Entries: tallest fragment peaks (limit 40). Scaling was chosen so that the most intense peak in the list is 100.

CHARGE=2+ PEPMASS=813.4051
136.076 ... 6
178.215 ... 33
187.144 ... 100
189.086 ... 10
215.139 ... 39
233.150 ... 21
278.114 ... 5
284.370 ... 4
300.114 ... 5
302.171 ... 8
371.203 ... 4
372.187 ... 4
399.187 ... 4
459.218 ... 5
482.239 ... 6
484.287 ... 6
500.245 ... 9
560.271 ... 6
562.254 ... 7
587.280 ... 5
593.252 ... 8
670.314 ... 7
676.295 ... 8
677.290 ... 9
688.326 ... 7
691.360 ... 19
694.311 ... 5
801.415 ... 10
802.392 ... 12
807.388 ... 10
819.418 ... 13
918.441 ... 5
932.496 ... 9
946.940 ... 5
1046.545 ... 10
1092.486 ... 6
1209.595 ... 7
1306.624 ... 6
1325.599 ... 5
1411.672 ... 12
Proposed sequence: TLSDYNIQK(+114.04)ESTL
Match probability: 99%
Other candidates: none found
Mods: a diglycine remnant of ubiquitin on K9 | Formula: C69H112N18O27 | Precursor error: +0.7 ppm | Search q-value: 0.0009 | Measured neutral mass: 1624.796 Da | Cleavage: one end was not made by the enzyme | Order taken from the database: T1-L2, K9-E10, T12-L13
Identified fragments:
mz,ion
136.076,Y immonium
187.144,a2
189.086,int ST
215.139,b2
233.150,y2
278.114,int YN
302.171,b3
371.203,int QK(+114.04)
372.187,int K(+114.04)E
399.187,b4-H2O
459.218,int K(+114.04)ES
484.287,int IQK(+114.04)
500.245,int QK(+114.04)E
562.254,b5-H2O
587.280,int QK(+114.04)ES
676.295,b6-H2O
688.326,b11-H2O^2+
691.360,y5
694.311,b6
801.415,y6-H2O
802.392,y6-NH3
807.388,b7
819.418,y6
932.496,y7
1046.545,y8
1209.595,y9
1306.624,b10
1411.672,y11

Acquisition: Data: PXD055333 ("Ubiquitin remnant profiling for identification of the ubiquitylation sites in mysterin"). Derived from Homo sapiens. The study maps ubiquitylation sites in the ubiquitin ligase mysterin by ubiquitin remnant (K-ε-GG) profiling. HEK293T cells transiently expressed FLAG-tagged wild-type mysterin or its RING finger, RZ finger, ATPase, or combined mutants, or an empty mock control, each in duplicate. The sample: strain: HEK293T; material: cells; extract: K-ε-GG ubiquitin remnant peptide enrichment. Proteolysis was carried out with trypsin. Data were collected with HCD fragmentation on Orbitrap Fusion Lumos.